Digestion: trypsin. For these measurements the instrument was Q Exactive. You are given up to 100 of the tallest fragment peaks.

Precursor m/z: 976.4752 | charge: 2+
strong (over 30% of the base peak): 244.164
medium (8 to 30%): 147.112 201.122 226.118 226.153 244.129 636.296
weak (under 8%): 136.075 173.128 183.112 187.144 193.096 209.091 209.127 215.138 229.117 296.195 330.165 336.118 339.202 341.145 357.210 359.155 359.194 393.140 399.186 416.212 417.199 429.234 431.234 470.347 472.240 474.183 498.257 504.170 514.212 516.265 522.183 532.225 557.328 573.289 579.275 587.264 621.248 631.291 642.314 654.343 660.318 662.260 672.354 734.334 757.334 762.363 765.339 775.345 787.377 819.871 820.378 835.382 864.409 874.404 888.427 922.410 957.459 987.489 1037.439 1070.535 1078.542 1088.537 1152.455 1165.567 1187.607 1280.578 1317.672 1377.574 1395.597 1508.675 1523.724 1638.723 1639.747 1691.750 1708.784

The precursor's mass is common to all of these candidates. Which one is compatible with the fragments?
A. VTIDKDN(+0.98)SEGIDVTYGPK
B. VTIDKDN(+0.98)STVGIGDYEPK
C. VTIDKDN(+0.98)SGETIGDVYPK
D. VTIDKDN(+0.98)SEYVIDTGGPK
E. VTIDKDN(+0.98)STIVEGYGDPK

The answer is E.

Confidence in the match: near certain
Fragment assignments: {"imm Y": 136.075, "y1": 147.112, "a2": 173.128, "b2-H2O": 183.112, "internal-TI-CO": 187.144, "b2": 201.122, "internal-TI": 215.138, "y2-H2O": 226.153, "internal-ID": 229.117, "internal-DK": 244.129, "y2": 244.164, "b3-H2O": 296.195, "internal-TID": 330.165, "internal-YGD": 336.118, "internal-IDK": 357.210, "internal-DKD": 359.155, "y3": 359.194, "internal-GYGD": 393.140, "y4-NH3": 399.186, "y4": 416.212, "internal-N(+0.98)STI": 417.199, "b4": 429.234, "internal-IDKD": 472.240, "internal-DKDN(+0.98)": 474.183, "b5": 557.328, "y5": 579.275, "y6": 636.296, "b6-H2O": 654.343, "b6": 672.354, "y14 2+": 762.363, "y7": 765.339, "b7": 787.377, "y15 2+": 819.871, "y15 2+ isotope": 820.378, "y8": 864.409, "b8": 874.404, "b9-H2O": 957.459, "b10-H2O": 1070.535, "y10": 1078.542, "b10": 1088.537, "y11": 1165.567, "b11": 1187.607, "y12": 1280.578, "y14": 1523.724, "y15": 1638.723, "b16-NH3": 1691.750, "b16": 1708.784}